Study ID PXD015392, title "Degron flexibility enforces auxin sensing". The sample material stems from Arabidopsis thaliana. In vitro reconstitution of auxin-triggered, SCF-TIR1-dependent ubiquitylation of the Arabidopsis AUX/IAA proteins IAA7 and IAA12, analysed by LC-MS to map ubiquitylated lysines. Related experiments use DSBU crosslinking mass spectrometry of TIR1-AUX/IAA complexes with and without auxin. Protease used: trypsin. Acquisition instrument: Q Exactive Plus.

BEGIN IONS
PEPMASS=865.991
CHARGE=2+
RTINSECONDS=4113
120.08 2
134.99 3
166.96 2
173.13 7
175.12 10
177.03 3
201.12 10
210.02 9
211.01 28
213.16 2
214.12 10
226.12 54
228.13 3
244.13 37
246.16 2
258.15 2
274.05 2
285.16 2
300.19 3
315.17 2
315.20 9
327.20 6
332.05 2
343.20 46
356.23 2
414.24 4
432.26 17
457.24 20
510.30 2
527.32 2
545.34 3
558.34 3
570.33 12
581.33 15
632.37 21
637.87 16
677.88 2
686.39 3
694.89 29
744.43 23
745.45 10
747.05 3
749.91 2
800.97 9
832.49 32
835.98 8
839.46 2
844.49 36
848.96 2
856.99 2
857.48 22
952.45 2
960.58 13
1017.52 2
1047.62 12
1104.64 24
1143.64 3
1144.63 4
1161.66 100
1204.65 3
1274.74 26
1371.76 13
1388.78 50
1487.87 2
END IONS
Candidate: [Carbamyl]-SLVNLGGSKSISISVAR - 90%
PTMs: carbamylation on the N-terminus | Monoisotopic mass: 1729.9686 Da | Intensity explained: 84% | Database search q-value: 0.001 | Protein's organism: Homo sapiens | Stretches of unproven order: S14-V15
Labelled peaks: 1161.66: y12+, 226.12: b2-H2O+, 1388.78: y14+, 343.20: b3+, 244.13: b2+, 832.49: y8+, 694.89: y14++, 1274.74: y13+, 1104.64: y11+, 744.43: y15++, 857.48: precursor-NH3++, 632.37: y6+, 457.24: b4+, 432.26: y4+, 637.87: y13++, 581.33: y12++, 960.58: y9+, 1371.76: y14-NH3+, 1047.62: y10+, 570.33: b5+, 201.12: int. SI, 214.12: int. VN, 745.45: y7+, 175.12: y1+, 315.20: a3+, 800.97: y16++, 173.13: int. SI-CO, 327.20: int. LVN, 1144.63: y12-NH3+, 686.39: y14-NH3++, 545.34: y5+, 300.19: int. ISV, 1143.64: y12-H2O+, 228.13: int. NL, 856.99: precursor-H2O++, 285.16: int. NLG, 1487.87: y15+, 246.16: y2+, 213.16: int. LV, 315.17: int. LGGS